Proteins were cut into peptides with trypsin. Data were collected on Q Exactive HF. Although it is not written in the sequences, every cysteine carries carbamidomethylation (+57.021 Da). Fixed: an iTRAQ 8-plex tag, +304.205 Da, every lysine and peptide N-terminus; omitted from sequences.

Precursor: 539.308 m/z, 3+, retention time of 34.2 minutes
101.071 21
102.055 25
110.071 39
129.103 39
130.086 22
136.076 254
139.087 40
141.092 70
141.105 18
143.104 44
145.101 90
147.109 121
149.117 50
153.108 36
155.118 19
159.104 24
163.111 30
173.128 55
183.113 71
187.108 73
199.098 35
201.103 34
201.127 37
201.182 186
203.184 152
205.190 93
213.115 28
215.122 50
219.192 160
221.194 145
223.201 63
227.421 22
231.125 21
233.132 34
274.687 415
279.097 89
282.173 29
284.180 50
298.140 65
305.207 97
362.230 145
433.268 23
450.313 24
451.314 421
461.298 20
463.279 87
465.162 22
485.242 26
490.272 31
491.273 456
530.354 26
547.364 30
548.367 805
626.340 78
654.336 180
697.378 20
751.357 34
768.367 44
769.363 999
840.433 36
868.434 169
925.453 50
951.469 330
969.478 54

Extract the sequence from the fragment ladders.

Precursor m/z 539.308, charge 3+, neutral mass 1614.902 Da.

b ladder as read from the N-terminus, with a proton (1.007) as the base:
b1 362.230: +361.223 = G with the terminal +304.21
b2 491.273: +129.043 = E
b3 654.336: +163.063 = Y
b4 769.363: +115.027 = D
b5 868.434: +99.071 = V
b6 969.478: +101.044 = T
Subtracting water and the last b ion from MH+: 628.42 = an open gap

Partial sequence: GEYDVT<628.42>.

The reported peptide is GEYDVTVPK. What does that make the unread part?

VPK[iTRAQ8plex] weighs 628.422, for the gap of 628.42.
Peptide mass: 1614.908 Da (calculated).

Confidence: secure, 99%
Assigned peaks: y1 (451.314), y2 (548.367), y2(2+) (274.687), b1 (362.230), b2 (491.273), b3 (654.336), b4 (769.363), b5 (868.434), b6 (969.478), y2-18 (530.354), b4-18 (751.357), b6-18 (951.469), a2 (463.279), a3 (626.340), a5 (840.433), internal-YD (279.097), imm. E (102.055), imm. Y (136.076)